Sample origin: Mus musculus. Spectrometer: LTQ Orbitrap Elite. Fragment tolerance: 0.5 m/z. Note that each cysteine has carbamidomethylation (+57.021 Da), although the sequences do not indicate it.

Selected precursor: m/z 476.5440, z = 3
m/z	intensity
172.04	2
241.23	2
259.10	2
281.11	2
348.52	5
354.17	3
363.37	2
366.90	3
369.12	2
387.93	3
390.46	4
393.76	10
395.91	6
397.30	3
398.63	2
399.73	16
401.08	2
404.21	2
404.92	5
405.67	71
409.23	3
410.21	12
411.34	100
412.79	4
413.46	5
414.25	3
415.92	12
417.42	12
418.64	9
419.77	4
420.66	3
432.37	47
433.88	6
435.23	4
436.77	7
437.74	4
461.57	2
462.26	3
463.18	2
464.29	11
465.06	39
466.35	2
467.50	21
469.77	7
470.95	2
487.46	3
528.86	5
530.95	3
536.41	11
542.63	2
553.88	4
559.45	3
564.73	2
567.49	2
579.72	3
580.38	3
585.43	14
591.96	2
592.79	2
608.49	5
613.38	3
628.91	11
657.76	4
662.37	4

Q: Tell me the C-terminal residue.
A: The residue is lysine (K).

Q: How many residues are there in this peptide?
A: A total of 12 residues.

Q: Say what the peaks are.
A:
411.34: b8++
415.92: y7-H3PO4++ or y6++
465.06: y7++
536.41: y9-H3PO4++
585.43: y9++
628.91: y10++

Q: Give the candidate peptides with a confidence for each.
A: NGSLKPGS[+79.9663]S[+79.9663]HRK
Conf.: confident

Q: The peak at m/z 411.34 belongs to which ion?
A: The signal at m/z 411.34 corresponds to b8++, namely the first 8 residues (NGSLKPGS), charge 2+.